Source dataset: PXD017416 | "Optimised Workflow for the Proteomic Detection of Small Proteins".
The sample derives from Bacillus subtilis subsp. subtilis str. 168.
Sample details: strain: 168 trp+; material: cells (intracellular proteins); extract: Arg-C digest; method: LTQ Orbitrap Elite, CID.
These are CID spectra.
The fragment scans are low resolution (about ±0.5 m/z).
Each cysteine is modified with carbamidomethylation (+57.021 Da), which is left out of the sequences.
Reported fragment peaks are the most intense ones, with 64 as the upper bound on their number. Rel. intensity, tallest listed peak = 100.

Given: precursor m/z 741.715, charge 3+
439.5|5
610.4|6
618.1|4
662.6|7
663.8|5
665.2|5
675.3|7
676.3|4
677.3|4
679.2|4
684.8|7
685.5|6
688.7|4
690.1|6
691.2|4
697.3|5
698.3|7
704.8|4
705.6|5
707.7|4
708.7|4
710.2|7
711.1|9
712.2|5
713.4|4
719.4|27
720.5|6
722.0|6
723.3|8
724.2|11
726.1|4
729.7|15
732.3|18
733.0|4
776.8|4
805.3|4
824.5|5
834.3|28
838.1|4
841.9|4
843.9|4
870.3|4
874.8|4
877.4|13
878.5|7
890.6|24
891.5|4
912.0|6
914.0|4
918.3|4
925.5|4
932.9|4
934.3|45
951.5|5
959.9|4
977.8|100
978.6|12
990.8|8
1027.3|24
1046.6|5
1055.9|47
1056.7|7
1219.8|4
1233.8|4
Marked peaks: [(877.4, "y_7"), (662.6, "y_11^2"), (834.3, "y_14^2"), (890.6, "y_15^2"), (934.3, "y_16^2"), (977.8, "y_17^2"), (1027.3, "y_18^2"), (1055.9, "y_19^2"), (878.5, "y_7 M+1")]
Best match: IGVSSIDDLFADIPENVKYK
Chance of being right: 0.99
Other candidates: n/a
Bond coverage: 8 of 19 | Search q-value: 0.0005 | From protein: Probable glycine dehydrogenase (decarboxylating) subunit 1 (gcvPA, P54376) | Organism: Bacillus subtilis | Residues whose order the peaks leave open: D7-L9, F10-I13, P14-K20